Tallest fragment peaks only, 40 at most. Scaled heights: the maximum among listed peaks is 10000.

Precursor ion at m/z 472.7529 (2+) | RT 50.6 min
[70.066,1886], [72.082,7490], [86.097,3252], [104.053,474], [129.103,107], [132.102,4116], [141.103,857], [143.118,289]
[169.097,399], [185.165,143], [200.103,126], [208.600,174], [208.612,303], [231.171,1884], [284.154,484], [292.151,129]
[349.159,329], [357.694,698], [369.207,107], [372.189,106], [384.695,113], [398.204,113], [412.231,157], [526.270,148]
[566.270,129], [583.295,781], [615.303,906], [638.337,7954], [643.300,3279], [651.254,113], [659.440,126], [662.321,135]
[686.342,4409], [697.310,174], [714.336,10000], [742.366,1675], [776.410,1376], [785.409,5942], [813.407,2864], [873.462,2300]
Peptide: APSRNGMVL
Confidence: 0.99
Chemical formula: C39H69N13O12S | Calculated mass: 943.4909 Da | Error: +0.3 ppm | Cleavages seen: 7 of 8 | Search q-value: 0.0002 | Residues whose order the peaks leave open: S3-R4
What each peak is:
70.07: P immonium
72.08: V immonium
86.10: L/I immonium
104.05: M immonium
132.10: y1
141.10: a2
169.10: b2
231.17: y2
292.15: b6²⁺
349.16: b7-NH3²⁺
398.20: b8-H2O²⁺
412.23: b4
526.27: b5
566.27: b6-NH3
583.30: b6
643.30: int(PSRNGM)
686.34: a7
697.31: b7-NH3
714.34: b7
776.41: y7
785.41: a8
813.41: b8
873.46: y8

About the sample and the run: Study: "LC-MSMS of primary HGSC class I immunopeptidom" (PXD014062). Sample species: Homo sapiens. Undigested sample; no protease applied. Measurements were performed with Q Exactive HF as the instrument.